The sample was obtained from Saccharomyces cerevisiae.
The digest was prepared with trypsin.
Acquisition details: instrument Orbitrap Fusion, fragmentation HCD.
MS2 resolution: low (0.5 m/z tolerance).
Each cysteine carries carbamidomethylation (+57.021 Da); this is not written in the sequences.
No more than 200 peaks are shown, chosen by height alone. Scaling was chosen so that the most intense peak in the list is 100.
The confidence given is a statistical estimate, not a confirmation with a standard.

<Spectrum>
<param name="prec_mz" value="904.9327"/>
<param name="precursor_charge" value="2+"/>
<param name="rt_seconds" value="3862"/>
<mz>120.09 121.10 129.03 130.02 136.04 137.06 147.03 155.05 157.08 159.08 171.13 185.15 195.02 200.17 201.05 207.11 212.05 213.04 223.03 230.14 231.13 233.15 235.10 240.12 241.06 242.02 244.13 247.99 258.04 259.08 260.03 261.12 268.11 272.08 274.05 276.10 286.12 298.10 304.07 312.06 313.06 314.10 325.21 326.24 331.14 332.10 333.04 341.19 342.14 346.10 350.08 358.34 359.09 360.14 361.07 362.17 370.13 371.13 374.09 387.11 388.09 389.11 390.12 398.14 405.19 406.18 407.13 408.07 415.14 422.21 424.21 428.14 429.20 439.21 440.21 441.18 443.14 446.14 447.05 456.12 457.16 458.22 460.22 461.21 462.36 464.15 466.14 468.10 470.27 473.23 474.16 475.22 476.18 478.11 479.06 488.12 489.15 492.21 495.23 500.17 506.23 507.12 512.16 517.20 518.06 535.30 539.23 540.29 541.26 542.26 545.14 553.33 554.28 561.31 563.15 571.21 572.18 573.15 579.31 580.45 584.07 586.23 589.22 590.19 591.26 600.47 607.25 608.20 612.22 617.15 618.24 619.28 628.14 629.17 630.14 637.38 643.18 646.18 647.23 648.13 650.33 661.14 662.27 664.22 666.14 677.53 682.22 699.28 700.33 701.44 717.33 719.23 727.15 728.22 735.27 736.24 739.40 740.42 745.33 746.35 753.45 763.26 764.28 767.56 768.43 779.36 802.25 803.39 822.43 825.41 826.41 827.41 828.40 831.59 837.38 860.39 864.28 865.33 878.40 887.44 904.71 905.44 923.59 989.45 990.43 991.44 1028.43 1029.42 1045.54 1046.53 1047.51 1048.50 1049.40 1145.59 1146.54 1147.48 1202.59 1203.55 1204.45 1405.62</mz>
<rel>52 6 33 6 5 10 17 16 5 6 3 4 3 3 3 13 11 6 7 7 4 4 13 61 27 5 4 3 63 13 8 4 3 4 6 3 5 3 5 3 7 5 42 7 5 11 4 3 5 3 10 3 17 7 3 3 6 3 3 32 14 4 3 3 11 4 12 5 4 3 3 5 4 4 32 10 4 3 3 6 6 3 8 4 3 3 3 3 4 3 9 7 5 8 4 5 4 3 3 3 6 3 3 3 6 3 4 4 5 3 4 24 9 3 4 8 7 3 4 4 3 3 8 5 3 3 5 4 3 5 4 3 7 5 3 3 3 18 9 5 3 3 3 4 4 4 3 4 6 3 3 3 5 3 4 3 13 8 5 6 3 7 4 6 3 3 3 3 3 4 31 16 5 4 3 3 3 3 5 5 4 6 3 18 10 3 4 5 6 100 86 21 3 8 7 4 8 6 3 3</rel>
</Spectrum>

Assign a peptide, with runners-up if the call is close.
EQFSDGVGYSWIDGLK(+8.01), 0.99

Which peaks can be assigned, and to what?
y9 = 1046.53; b2 = 258.04; b2-18 = 240.12; F immonium = 120.09; y3 = 325.21; b3-18 = 387.11; y4 = 440.21; y7 = 826.41; y5 = 553.33; y8 = 989.45; b6-18 = 646.18; y7 M+1 = 827.41; y1 = 155.05; y6 = 739.40; b3 = 405.19; y1-18 = 137.06; y8 M+1 = 990.43; y4 M+1 = 441.18; b4-18 = 474.16; y5 M+1 = 554.28; y11 = 1202.59; y6 M+1 = 740.42; b5-18 = 589.22; y10 = 1145.59; b7 = 763.26; y10 M+1 = 1146.54; W immonium = 159.08; b7-17 = 746.35; y11 M+1 = 1203.55; b7-18 = 745.33; Y immonium = 136.04; b5 = 607.25; b3 M+1 = 406.18; b6 = 664.22; a7 = 735.27; b7 M+1 = 764.28; y4-18 = 422.21; y2 = 268.11; y5-18 = 535.30; b8-18 = 802.25; b4 = 492.21; a4 = 464.15

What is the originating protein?
Asparagine synthetase [glutamine-hydrolyzing] 1 (ASN1, P49089), residues 480 to 495.